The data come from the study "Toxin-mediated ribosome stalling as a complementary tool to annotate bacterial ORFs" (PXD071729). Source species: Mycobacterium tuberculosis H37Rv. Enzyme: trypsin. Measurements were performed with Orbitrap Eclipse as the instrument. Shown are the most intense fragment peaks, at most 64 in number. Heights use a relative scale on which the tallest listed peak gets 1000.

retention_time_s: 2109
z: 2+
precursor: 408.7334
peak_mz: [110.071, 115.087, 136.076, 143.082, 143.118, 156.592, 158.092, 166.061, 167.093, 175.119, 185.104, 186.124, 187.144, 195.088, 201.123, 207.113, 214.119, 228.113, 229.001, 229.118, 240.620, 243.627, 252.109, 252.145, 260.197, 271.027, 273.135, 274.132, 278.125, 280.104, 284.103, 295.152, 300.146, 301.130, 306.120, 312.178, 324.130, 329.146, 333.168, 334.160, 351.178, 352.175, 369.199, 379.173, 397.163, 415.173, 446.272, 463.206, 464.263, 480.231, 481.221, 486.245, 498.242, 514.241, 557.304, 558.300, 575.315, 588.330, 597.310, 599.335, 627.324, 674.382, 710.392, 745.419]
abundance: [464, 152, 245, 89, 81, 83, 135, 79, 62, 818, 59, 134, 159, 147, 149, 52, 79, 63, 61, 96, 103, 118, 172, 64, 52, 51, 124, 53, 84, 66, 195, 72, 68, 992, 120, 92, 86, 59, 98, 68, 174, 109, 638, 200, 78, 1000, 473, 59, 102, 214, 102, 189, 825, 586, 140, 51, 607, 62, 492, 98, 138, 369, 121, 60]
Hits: {"AAVESAIR": 0.99}
Monoisotopic mass: 815.4501 Da
Precursor error: +2.6 ppm
Matched intensity: 22%
Identified fragments: {"a2": 115.09, "b2": 143.08, "y1-NH3": 158.09, "y1": 175.12, "y4": 446.27, "y5-H2O": 557.30, "y5": 575.32, "y6": 674.38, "y7": 745.42}
Further peaks fit a co-eluting peptide: YHNVLVEGHR (3+), giving b2 301.13, y2 312.18, y3 369.20, b3 415.17, y4 498.24, b4 514.24, y5 597.31, b5 627.32, y6 710.39